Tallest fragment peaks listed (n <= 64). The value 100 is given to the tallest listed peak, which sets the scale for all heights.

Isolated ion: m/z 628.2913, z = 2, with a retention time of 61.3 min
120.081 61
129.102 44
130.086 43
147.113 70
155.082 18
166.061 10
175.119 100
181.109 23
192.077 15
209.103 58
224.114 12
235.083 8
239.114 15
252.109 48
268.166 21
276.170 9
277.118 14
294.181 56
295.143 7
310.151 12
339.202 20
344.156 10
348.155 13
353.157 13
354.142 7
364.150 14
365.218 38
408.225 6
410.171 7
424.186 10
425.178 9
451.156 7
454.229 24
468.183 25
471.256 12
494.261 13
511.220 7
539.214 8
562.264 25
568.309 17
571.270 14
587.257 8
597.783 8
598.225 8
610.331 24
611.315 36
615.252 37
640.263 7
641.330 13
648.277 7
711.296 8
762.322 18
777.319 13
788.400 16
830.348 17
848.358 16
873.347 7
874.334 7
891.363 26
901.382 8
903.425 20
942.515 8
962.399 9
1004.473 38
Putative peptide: [+43.0058]-AHTDFFEAFK
Confidence in the match: 0.99
Molecular formula: C59H78N14O17 | Monoisotopic mass: 1254.5669 Da | Mass error: +0.9 ppm | Intensity explained: 59% | Cleavages seen: 9 of 9 | Precursor neutral mass: 1254.568 Da | Order not shown by the fragments: none
Fragment ions:
120.081 61 imm F
129.102 44 y1-H2O
130.086 43 y1-NH3
147.113 70 y1
155.082 18 n/a
166.061 10 n/a
175.119 100 n/a
181.109 23 n/a
192.077 15 n/a
209.103 58 n/a
224.114 12 a2
235.083 8 n/a
239.114 15 internal HT
252.109 48 b2
268.166 21 n/a
276.170 9 y2-H2O
277.118 14 internal FE
294.181 56 y2
295.143 7 internal FF
310.151 12 n/a
339.202 20 n/a
344.156 10 n/a
348.155 13 internal FEA
353.157 13 b3
354.142 7 internal HTD
364.150 14 internal TDF
365.218 38 y3
408.225 6 n/a
410.171 7 internal DFF
424.186 10 internal FFE
425.178 9 n/a
451.156 7 n/a
454.229 24 n/a
468.183 25 b4
471.256 12 n/a
494.261 13 y4
511.220 7 internal TDFF
539.214 8 internal DFFE
562.264 25 y9-H2O++
568.309 17 n/a
571.270 14 y9++
587.257 8 a5
597.783 8 n/a
598.225 8 n/a
610.331 24 n/a
611.315 36 n/a
615.252 37 b5
640.263 7 n/a
641.330 13 y5
648.277 7 n/a
711.296 8 n/a
762.322 18 b6
777.319 13 n/a
788.400 16 y6
830.348 17 n/a
848.358 16 n/a
873.347 7 b7-H2O
874.334 7 n/a
891.363 26 b7
901.382 8 n/a
903.425 20 y7
942.515 8 n/a
962.399 9 b8
1004.473 38 y8

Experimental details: This sample is of Homo sapiens origin. The sample: clinical group: histologically normal; time: adult; material: CD4+ T cells; extract: basic reversed-phase peptide fractionation; method: basic reversed-phase fractionation, LTQ Orbitrap Elite; fraction: 20. Digestion was done with trypsin. The spectra were recorded with HCD fragmentation.